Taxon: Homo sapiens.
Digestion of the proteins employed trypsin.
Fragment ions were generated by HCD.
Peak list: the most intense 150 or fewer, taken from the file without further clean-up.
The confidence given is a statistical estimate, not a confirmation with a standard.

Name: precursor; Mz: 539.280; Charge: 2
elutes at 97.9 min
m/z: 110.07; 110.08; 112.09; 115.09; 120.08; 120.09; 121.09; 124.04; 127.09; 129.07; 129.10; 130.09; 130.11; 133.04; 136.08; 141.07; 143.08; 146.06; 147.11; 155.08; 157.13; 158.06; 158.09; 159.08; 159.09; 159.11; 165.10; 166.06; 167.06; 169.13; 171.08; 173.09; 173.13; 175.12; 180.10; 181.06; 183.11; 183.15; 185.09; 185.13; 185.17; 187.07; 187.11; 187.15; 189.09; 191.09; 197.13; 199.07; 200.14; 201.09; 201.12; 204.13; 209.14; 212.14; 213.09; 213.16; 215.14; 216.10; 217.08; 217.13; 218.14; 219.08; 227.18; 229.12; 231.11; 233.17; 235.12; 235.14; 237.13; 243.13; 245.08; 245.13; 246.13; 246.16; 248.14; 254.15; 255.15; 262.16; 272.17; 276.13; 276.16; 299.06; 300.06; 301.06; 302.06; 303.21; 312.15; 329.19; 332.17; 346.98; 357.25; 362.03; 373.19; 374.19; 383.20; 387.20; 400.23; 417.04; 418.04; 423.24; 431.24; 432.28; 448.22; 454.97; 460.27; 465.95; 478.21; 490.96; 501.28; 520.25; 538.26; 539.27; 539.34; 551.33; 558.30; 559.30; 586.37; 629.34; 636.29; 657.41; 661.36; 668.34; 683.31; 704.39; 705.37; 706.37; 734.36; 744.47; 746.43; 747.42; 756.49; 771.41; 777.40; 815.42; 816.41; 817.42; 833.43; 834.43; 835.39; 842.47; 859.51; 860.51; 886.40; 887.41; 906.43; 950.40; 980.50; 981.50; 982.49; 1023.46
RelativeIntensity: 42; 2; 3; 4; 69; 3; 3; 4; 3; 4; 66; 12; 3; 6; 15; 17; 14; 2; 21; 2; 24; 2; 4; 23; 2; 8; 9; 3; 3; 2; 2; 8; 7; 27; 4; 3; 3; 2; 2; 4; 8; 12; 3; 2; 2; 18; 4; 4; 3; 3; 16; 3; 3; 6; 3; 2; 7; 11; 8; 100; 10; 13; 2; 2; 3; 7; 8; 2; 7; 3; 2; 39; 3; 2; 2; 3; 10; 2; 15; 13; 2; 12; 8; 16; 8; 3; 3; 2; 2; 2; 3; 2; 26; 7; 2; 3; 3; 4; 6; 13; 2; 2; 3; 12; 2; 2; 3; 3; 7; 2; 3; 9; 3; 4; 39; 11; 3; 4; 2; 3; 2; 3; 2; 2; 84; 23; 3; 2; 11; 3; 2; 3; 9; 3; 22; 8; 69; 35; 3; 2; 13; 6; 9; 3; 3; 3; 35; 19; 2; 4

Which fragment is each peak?
175.12 y1 +R, 272.17 y2 +P, 400.23 y3 +Q, 501.28 y4 +T, 558.30 y5 +G, 705.37 y6 +F, 833.43 y7 +Q, 980.50 y8 +F, 245.13 b2 +PF, 373.19 b3 +Q, 520.25 b4 +F, 158.09 y1-NH3, 255.15 y2-NH3, 383.20 y3-NH3, 815.42 y7-H2O, 816.41 y7-NH3, 886.40 b8-NH3, 217.13 a2, 141.07 internal GT-H2O, 159.08 internal GT, 248.14 internal FQ-CO, 276.13 internal FQ, 112.09 immonium R-NH3, 120.08 immonium F, 121.09 immonium F 13C, 218.14 a2 13C, 246.13 b2 13C, 374.19 b3 13C, 559.30 y5 13C, 706.37 y6 13C, 817.42 y7-NH3 13C, 834.43 y7 13C, 981.50 y8 13C

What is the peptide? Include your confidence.
PFQFGTQPR
Conf.: 99%
Could also be: none in contention